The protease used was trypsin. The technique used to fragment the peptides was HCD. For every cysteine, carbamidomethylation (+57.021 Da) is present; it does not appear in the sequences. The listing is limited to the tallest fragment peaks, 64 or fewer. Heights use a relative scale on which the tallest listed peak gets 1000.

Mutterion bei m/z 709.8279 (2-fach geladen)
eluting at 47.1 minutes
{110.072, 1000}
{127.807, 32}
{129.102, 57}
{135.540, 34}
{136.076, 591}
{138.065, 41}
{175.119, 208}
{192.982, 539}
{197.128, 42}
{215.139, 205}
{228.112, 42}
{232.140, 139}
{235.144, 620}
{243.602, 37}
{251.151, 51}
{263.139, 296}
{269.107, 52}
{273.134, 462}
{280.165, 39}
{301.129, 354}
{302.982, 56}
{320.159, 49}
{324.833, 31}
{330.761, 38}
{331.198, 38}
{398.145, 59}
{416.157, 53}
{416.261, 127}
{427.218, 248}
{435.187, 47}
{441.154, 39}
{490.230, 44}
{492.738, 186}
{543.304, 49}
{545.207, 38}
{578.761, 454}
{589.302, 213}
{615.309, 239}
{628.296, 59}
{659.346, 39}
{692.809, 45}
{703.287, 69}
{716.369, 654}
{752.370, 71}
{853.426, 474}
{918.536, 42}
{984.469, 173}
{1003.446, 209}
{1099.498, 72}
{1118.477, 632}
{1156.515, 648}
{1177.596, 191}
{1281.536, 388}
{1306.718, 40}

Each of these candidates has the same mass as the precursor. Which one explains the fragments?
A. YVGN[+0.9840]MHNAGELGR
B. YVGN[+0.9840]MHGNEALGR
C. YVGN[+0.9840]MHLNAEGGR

Pick B, YVGN[+0.9840]MHGNEALGR. Series b and y, matched ions: 15 for A, 17 for B and 15 for C.

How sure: confident, 99%
Ion assignments: 175.12 = y1 | 232.14 = y2 | 416.26 = y4 | 659.35 = y6 | 716.37 = y7 | 853.43 = y8 | 427.22 = y8++ | 984.47 = y9 | 492.74 = y9++ | 1099.50 = y10 | 1156.52 = y11 | 578.76 = y11++ | 628.30 = y12++ | 263.14 = b2 | 320.16 = b3 | 435.19 = b4 | 703.29 = b6 | 235.14 = a2 | 269.11 = int MH | 441.15 = int GN[+0.9840]MH | 110.07 = Imm-H | 136.08 = Imm-Y